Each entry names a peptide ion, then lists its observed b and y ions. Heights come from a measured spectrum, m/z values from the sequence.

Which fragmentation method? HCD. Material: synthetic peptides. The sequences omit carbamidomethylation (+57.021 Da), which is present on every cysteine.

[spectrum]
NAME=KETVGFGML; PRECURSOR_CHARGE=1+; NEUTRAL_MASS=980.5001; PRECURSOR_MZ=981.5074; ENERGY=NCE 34
132.1019,4 <y1>
258.1448,100 <b2>
263.1424,18 <y2>
320.1638,11 <y3>
359.1925,38 <b3>
458.2609,54 <b4>
467.2323,8 <y4>
515.2824,29 <b5>
524.2537,12 <y5>
623.3221,14 <y6>
662.3508,54 <b6>
719.3723,29 <b7>
724.3698,8 <y7>
850.4128,38 <b8>

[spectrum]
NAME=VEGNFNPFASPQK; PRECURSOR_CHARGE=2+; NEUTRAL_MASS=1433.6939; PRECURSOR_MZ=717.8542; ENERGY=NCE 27
147.1128,6 <y1>
229.1183,38 <b2>
275.1714,2 <y2>
286.1397,8 <b3>
372.2242,36 <y3>
387.7109,3 <y7++>
400.1827,11 <b4>
459.2562,35 <y4>
518.2665,1 <y9++>
530.2933,11 <y5>
547.2511,9 <b5>
603.7988,5 <y11++>
661.2940,10 <b6>
668.3200,5 <y12++>
677.3617,7 <y6>
774.4145,100 <y7>
888.4574,42 <y8>
905.4152,1 <b8>
976.4523,3 <b9>
1035.5258,22 <y9>
1063.4844,2 <b10>
1149.5687,7 <y10>
1206.5902,43 <y11>
1335.6328,4 <y12>

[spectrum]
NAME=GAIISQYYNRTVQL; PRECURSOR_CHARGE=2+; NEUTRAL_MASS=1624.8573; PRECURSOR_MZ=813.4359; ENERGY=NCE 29
132.1019,2 <y1>
242.1499,100 <b3>
260.1605,18 <y2>
355.2340,12 <b4>
359.2289,2 <y3>
442.2660,7 <b5>
570.3246,2 <b6>
583.8013,3 <b10++>
616.3777,6 <y5>
634.3251,2 <b11++>
683.8593,1 <b12++>
730.4206,11 <y6>
733.3879,3 <b7>
893.4839,25 <y7>
1056.5472,29 <y8>
1166.5953,5 <b10>
1184.6058,17 <y9>
1267.6429,7 <b11>
1271.6378,58 <y10>
1366.7114,26 <b12>
1384.7219,11 <y11>

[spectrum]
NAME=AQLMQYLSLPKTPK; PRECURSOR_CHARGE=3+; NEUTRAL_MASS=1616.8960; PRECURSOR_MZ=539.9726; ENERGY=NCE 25
200.1030,42 <b2>
244.1656,4 <y2>
285.6841,2 <y5++>
313.1870,8 <b3>
345.2133,2 <y3>
385.7422,1 <y7++>
442.2842,1 <y8++>
523.8159,4 <y9++>
570.3610,11 <y5>
587.8452,14 <y10++>
653.3654,40 <y11++>
683.4450,2 <y6>
709.9074,100 <y12++>
735.3494,2 <b6>
770.4771,10 <y7>
773.9367,2 <y13++>
883.5612,4 <y8>
1046.6245,4 <y9>
1174.6830,1 <y10>

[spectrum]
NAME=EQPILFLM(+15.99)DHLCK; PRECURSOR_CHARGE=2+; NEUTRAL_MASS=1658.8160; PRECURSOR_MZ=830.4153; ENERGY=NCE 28
147.1128,3 <y1>
258.1085,27 <b2>
307.1435,11 <y2>
355.1612,4 <b3>
420.2275,5 <y3>
468.2453,6 <b4>
540.2543,1 <y8++>
557.2864,9 <y4>
581.3293,3 <b5>
596.7963,10 <y9++>
653.3383,1 <y10++>
672.3134,6 <y5>
701.8647,100 <y11++>
728.3978,2 <b6>
757.3625,1 <b12++>
819.3488,12 <y6>
932.4329,18 <y7>
1079.5012,36 <y8>
1192.5853,36 <y9>
1305.6694,5 <y10>
1402.7222,35 <y11>

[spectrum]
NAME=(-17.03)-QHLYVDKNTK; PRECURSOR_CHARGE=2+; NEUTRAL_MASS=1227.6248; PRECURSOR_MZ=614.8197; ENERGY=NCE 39
147.1128,5 <y1>
248.1605,6 <y2>
249.0982,100 <b2>
362.1823,36 <b3>
490.2984,9 <y4>
525.2456,9 <b4>
605.3253,8 <y5>
624.3140,2 <b5>
704.3937,7 <y6>
739.3409,2 <b6>
867.4570,8 <y7>
980.5411,3 <y8>

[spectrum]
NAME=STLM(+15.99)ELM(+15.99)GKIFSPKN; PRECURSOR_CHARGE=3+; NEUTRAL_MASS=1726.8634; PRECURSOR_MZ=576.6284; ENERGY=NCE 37
133.0608,60 <y1>
189.0870,66 <b2>
261.1557,44 <y2>
302.1711,12 <b3>
358.2085,100 <y3>
445.2405,42 <y4>
519.2761,11 <y9++>
575.8181,11 <y10++>
578.2490,7 <b5>
592.3090,25 <y5>
640.3394,10 <y11++>
705.3930,24 <y6>
713.8571,19 <y12++>
890.5094,22 <y8>
1037.5448,15 <y9>

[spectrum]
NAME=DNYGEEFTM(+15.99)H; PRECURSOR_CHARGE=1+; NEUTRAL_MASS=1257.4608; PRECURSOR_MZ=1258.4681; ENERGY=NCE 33
156.0768,100 <y1>
230.0771,28 <b2>
303.1122,43 <y2>
393.1405,16 <b3>
404.1598,43 <y3>
450.1619,16 <b4>
551.2283,35 <y4>
579.2045,21 <b5>
680.2708,16 <y5>
708.2471,22 <b6>
809.3134,5 <y6>
855.3156,10 <b7>
866.3349,11 <y7>
956.3632,7 <b8>
1029.3982,4 <y8>

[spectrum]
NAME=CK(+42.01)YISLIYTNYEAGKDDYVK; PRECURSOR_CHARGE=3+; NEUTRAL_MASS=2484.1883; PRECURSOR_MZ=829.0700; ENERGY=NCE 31
147.1128,57 <y1>
246.1812,11 <y2>
331.1435,94 <b2>
409.2445,10 <y3>
494.2068,100 <b3>
524.2715,13 <y4>
607.2908,29 <b4>
651.3041,8 <y11++>
701.8279,11 <y12++>
767.3934,12 <y6>
783.3596,46 <y13++>
807.4069,33 <b6>
824.4149,43 <y7>
895.4520,54 <y8>
896.4436,10 <y15++>
920.4910,15 <b7>
939.9597,32 <y16++>
996.5016,27 <y17++>
1024.4945,40 <y9>
1078.0333,16 <y18++>
1187.5579,32 <y10>
1301.6008,40 <y11>
1402.6486,33 <y12>
1565.7118,37 <y13>

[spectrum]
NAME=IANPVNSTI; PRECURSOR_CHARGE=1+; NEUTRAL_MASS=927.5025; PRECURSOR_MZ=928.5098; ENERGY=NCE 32
185.1284,18 <b2>
233.1496,12 <y2>
299.1714,85 <b3>
320.1816,3 <y3>
396.2242,51 <b4>
434.2245,12 <y4>
495.2926,37 <b5>
533.2930,2 <y5>
609.3355,16 <b6>
630.3457,100 <y6>
696.3675,11 <b7>
744.3887,12 <y7>
797.4152,4 <b8>

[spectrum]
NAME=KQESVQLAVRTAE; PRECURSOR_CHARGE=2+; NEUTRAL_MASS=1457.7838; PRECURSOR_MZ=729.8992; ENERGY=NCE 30
148.0604,5 <y1>
219.0975,3 <y2>
257.1608,28 <b2>
320.1452,3 <y3>
386.2034,25 <b3>
473.2354,10 <b4>
476.2463,41 <y4>
570.3302,17 <b10++>
572.3038,23 <b5>
575.3148,29 <y5>
620.8541,13 <b11++>
646.3519,70 <y6>
656.3726,34 <b12++>
665.8517,12 <y12++>
700.3624,12 <b6>
759.4359,56 <y7>
813.4465,14 <b7>
884.4836,9 <b8>
887.4945,82 <y8>
983.5520,8 <b9>
986.5629,30 <y9>
1073.5950,69 <y10>
1202.6376,100 <y11>
1330.6962,41 <y12>

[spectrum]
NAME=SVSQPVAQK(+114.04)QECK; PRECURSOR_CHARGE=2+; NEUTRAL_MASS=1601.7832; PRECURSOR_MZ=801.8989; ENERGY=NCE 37
147.1128,8 <y1>
187.1077,82 <b2>
307.1435,19 <y2>
402.1983,6 <b4>
436.1860,12 <y3>
564.2446,22 <y4>
601.3033,14 <y9++>
806.3825,46 <y5>
934.4411,22 <y6>
1005.4782,66 <y7>
1104.5466,20 <y8>
1201.5994,100 <y9>